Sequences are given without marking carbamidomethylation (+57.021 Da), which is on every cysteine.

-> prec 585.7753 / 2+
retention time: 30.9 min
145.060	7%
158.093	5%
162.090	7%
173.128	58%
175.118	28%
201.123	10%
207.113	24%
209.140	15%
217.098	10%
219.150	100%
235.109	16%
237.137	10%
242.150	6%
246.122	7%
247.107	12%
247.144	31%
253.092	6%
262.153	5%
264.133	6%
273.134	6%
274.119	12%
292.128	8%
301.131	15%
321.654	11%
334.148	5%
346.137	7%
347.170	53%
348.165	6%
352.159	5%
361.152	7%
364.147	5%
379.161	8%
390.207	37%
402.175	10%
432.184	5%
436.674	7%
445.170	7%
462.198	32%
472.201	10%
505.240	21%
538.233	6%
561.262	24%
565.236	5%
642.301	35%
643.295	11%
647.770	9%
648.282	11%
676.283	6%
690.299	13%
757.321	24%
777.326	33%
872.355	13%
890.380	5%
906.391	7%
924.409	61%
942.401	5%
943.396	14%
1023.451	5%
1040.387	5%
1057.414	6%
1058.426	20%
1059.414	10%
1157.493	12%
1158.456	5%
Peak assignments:
* 175.12 = y1 +R
* 347.17 = y3 +GD
* 462.20 = y4 +N(+0.98)
* 561.26 = y5 +V
* 690.30 = y6 +E
* 777.33 = y7 +S
* 924.41 = y8 +F
* 247.14 = b2 +FV
* 158.09 = y1-17
* 445.17 = y4-17
* 906.39 = y8-18
* 219.15 = a2
* 207.11 = internal-FS-28
* 217.10 = internal-FS-18
* 235.11 = internal-FS
Interpretation: FVFSEVN(+0.98)GDR
Est. probability: 0.98
Alternatives: none
Chemical formula: C52H75N13O18 | Mass error: +0.6 ppm | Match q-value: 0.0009 | Source protein: Protein-glutamine gamma-glutamyltransferase 4 (TGM4, P49221) | Species: Homo sapiens | Measured neutral mass: 1169.536 Da

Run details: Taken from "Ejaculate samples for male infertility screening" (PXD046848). Sample source (organism): Homo sapiens. Digestion enzyme: trypsin. Instrument: Q Exactive HF.